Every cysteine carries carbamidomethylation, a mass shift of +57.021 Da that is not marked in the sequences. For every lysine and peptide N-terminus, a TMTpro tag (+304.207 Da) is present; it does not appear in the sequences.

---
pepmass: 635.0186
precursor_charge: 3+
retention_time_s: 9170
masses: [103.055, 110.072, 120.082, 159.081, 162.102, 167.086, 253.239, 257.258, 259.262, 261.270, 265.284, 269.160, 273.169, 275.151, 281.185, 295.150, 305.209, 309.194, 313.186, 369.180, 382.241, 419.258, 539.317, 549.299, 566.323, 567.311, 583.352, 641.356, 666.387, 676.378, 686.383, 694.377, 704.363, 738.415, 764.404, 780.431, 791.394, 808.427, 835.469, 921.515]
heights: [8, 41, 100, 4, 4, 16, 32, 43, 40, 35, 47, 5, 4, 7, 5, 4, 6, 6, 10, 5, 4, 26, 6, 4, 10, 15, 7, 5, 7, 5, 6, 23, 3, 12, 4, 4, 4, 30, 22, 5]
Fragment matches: 120.082 [imm(F)], 110.072 [imm(H)], 808.427 [b4], 419.258 [b1], 694.377 [b3], 835.469 [y8], 567.311 [int(PPSATL)], 738.415 [y7], 566.323 [b2], 666.387 [a3], 539.317 [y10-H2O^2], 676.378 [b3-H2O], 269.160 [y2], 641.356 [y6], 921.515 [b5], 791.394 [b4-NH3], 382.241 [y3], 549.299 [b2-NH3], 780.431 [a4]
Proposed peptide: NFQNIFPPSATLHL
How sure: 0.99
Molecular formula: C83[13C]7H136N20[15N]2O23; Calculated mass: 1902.0324 Da; Error: +0.8 ppm; Intensity explained: 53%; Bond coverage: 10 of 13; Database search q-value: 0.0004; Precursor neutral mass: 1902.034 Da; Peptide ends: one end was not made by the enzyme

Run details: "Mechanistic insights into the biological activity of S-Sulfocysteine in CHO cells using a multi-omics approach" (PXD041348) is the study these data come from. Organism: Cricetulus griseus. The peptides result from digestion with trypsin. MS/MS acquired on timsTOF Pro.